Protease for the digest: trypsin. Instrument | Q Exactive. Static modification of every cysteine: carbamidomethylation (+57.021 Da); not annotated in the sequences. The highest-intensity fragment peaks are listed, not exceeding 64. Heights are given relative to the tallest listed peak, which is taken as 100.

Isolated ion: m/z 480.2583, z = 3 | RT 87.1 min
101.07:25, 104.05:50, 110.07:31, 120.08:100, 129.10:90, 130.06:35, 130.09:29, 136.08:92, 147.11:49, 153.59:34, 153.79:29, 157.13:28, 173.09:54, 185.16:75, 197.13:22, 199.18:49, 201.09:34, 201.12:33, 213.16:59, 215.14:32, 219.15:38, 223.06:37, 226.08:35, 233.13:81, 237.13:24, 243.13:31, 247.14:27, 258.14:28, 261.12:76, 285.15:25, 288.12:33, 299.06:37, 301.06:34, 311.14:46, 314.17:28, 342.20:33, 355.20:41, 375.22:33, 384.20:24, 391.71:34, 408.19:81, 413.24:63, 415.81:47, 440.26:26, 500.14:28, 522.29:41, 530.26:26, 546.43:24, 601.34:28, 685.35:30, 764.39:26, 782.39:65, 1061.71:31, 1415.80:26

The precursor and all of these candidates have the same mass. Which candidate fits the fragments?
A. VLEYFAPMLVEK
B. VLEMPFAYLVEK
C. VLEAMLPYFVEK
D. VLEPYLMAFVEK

C.

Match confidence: 0.99
Annotation: 104.05 immonium M; 120.08 immonium F; 129.10 y1-H2O; 130.09 y1-NH3; 136.08 immonium Y; 147.11 y1; 185.16 a2; 213.16 b2; 258.14 y2-H2O; 314.17 LEA internal; 342.20 b3; 375.22 y3; 391.71 y6++; 408.19 PYF internal; 413.24 b4; 522.29 y4; 685.35 y5; 764.39 y6-H2O; 782.39 y6